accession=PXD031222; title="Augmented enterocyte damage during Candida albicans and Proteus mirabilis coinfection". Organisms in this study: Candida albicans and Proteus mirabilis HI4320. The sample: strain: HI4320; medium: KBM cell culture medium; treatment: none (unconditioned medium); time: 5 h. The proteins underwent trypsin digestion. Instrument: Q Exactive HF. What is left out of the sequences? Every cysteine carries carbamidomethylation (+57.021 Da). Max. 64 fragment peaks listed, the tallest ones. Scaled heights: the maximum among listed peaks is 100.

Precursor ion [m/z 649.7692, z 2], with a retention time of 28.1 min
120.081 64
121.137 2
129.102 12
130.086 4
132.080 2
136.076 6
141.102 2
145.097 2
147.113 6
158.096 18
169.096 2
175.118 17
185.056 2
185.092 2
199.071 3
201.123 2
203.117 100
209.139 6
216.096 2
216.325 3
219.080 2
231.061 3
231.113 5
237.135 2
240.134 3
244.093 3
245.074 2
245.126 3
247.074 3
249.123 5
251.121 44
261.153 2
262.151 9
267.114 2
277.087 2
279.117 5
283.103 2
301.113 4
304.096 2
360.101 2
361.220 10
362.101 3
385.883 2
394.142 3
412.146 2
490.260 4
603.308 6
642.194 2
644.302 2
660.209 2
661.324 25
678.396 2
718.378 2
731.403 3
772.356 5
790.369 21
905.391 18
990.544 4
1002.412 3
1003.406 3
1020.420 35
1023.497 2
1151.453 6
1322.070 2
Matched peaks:
- immonium F, 120.08
- y1, 175.12
- int. NE-CO, 216.10
- int. MD-CO, 219.08
- int. DD, 231.06
- int. NE, 244.09
- int. DE, 245.07
- y2-NH3, 245.13
- int. MD, 247.07
- a2, 251.12
- y2, 262.15
- b2, 279.12
- int. EGN-H2O, 283.10
- int. EGN, 301.11
- int. DDE, 360.10
- y3, 361.22
- int. MDD, 362.10
- b3, 394.14
- y4, 490.26
- y6-NH3, 644.30
- y6, 661.32
- y7-H2O, 772.36
- y7, 790.37
- y8, 905.39
- y9-H2O, 1002.41
- y9, 1020.42
- y10, 1151.45
ID: FMDDEGNEVSR, confident
Mods: none; Formula: C52H79N15O22S; Precursor mass error: -0.5 ppm; Share of listed intensity explained: 57%; Bonds covered: 9 of 10; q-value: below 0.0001; Organism: Proteus mirabilis; Stretches of unproven order: G6-N7